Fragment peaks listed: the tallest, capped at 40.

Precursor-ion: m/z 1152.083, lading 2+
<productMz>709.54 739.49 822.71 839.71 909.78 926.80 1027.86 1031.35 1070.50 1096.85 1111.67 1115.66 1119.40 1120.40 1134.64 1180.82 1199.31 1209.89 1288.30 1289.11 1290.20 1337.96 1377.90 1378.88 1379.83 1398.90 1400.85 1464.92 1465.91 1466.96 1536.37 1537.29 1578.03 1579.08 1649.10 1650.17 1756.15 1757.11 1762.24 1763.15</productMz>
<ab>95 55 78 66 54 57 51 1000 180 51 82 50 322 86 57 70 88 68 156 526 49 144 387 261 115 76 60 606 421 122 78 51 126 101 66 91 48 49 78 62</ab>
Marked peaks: y7 at 739.49 | y11 at 1209.89 | y13 at 1377.90 | y14 at 1464.92 | y15 at 1578.03 | y16 at 1649.10 | y17 at 1762.24 | y20(2+) at 1031.35 | b8 at 839.71 | b9 at 926.80 | b7-NH3 at 709.54 | b8-NH3 at 822.71 | b9-NH3 at 909.78 | a12 at 1180.82 | y13 isotope at 1378.88 | y14 isotope at 1465.91 | y15 isotope at 1579.08 | y17 isotope at 1763.15
Candidate peptides:
1. QNSVILAISPANQDIATSDAM(ox)K, probability 90%
Modifications: oxidation on M21 | Formula: C96H163N27O36S | Matched intensity: 59% | Protein: Uncharacterized protein DL1A-1 (DL1A-1, D8SVZ5) | Position in protein: 175-196

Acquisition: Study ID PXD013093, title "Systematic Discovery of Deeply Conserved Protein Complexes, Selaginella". Source organism: Selaginella moellendorffii. Recorded for this sample: run type: fraction series; material: green tissue; extract: native protein extract, size exclusion chromatography; fraction: SEC fraction 05. The peptides come from proteins digested with trypsin. Instrument for these spectra: Orbitrap Fusion Lumos. Fragment masses are of low resolution, good to about 0.5 m/z.